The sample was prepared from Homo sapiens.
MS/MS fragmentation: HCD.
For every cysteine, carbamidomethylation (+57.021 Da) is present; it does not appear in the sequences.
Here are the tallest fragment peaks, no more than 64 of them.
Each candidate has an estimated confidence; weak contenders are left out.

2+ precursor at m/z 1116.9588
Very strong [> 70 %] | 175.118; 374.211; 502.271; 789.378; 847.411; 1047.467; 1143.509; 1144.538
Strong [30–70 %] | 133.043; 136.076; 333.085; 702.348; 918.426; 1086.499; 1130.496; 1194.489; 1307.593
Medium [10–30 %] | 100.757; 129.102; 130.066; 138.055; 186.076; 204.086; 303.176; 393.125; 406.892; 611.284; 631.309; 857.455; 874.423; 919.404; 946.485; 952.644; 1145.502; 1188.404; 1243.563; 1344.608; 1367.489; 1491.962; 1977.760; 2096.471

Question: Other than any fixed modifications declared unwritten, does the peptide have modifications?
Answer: Yes, this peptide carries oxidation on M10.

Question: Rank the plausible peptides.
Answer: YSCGDQNTLM[Oxidation]EESAEQAQR (0.99)

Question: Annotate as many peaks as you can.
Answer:
- 175.118: y1
- 303.176: y2
- 374.211: y3
- 502.271: y4
- 631.309: y5
- 702.348: y6
- 789.378: y7
- 918.426: y8
- 1047.467: y9
- 1194.489: y10
- 1307.593: y11
- 1130.496: y10-CH4SO
- 393.125: b3-H2O
- 333.085: internal-CGD
- 133.043: imm C(cam)
- 136.076: imm Y